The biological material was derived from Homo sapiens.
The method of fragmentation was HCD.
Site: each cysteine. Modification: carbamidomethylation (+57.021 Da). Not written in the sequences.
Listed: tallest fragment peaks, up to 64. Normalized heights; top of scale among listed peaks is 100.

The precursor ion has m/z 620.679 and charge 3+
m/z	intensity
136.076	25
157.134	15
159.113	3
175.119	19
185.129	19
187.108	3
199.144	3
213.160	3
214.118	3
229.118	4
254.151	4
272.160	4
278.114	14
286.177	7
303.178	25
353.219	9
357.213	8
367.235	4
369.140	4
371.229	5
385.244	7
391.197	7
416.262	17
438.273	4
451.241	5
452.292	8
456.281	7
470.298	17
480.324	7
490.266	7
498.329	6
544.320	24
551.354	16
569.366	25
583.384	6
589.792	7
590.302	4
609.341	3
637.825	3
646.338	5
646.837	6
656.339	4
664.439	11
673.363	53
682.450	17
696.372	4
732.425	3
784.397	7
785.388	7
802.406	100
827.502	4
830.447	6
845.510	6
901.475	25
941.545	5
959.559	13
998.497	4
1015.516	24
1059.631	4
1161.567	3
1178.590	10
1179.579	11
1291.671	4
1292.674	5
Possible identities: {"IASVVVLYNVEEQLQR": 0.99}
Chemical formula: C83H138N22O26
Calculated mass: 1859.0153 Da
Matched intensity: 88%
Bond coverage: 14 of 15
Taxon: Homo sapiens
Observed mass: 1859.015 Da
Annotated peaks:
136.08: immonium Y
157.13: a2
159.11: internal SV-CO
175.12: y1
185.13: b2
187.11: internal SV
199.14: internal VV
213.16: internal VL
214.12: internal NV
229.12: internal VE
254.15: b3-H2O
272.16: b3
278.11: internal YN
286.18: internal SVV
303.18: y2
353.22: b4-H2O
357.21: internal ASVV
371.23: b4
385.24: internal SVVV
391.20: internal LYN
416.26: y3
451.24: y7 2+
452.29: b5-H2O
470.30: b5
490.27: internal VLYN
544.32: y4
551.35: b6-H2O
569.37: b6
589.79: y9 2+
637.83: y10-NH3 2+
646.34: y10 2+
646.84: y10 2+ isotope
656.34: y5-NH3
664.44: b7-H2O
673.36: y5
682.45: b7
784.40: y6-H2O
802.41: y6
827.50: b8-H2O
845.51: b8
901.48: y7
941.55: b9-H2O
959.56: b9
998.50: y8-NH3
1015.52: y8
1178.59: y9
1291.67: y10
1292.67: y10 isotope